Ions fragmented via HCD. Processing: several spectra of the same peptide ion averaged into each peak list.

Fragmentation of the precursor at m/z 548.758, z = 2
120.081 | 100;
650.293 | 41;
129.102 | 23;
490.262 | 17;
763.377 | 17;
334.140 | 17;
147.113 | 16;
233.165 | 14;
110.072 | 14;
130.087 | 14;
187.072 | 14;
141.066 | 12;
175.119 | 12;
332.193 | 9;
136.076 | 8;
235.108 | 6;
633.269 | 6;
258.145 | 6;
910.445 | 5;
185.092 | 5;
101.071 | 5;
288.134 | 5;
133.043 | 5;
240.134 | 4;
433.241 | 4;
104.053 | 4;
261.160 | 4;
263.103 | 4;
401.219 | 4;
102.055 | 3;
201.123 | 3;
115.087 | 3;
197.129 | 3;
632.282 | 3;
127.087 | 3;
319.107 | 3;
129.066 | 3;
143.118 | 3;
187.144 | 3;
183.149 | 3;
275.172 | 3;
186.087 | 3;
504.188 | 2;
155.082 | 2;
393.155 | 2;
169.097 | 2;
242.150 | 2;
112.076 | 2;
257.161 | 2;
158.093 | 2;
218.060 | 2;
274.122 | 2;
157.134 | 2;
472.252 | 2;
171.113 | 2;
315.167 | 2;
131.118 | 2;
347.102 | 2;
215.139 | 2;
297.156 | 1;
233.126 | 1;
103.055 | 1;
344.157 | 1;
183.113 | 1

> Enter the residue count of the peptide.
It contains 10 residues.

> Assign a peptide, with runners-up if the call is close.
1. ADFLC[Carbamidomethyl]GTGQK | very high

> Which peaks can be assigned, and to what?
101.071 → Q immonium
120.081 → F immonium
129.102 → y_1-H2O+
130.087 → y_1-NH3+
133.043 → C(cam) immonium
147.113 → y_1+
158.093 → int GQ-CO
186.087 → int GQ
187.072 → b_2+
218.060 → int C[Carbamidomethyl]G
233.165 → int FL-CO
235.108 → int DF-CO
257.161 → y_2-H2O+
258.145 → y_2-NH3+
261.160 → int FL
263.103 → int DF
274.122 → int LC[Carbamidomethyl]
275.172 → y_2+
315.167 → y_3-NH3+
319.107 → int C[Carbamidomethyl]GT
332.193 → y_3+
334.140 → b_3+
344.157 → int GTGQ
433.241 → y_4+
472.252 → y_5-H2O+
490.262 → y_5+
632.282 → y_6-H2O+
633.269 → y_6-NH3+
650.293 → y_6+
763.377 → y_7+
910.445 → y_8+

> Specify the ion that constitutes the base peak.
Peak m/z 120.081 -> F immonium: the immonium ion of phenylalanine.

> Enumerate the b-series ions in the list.
b2 and b3.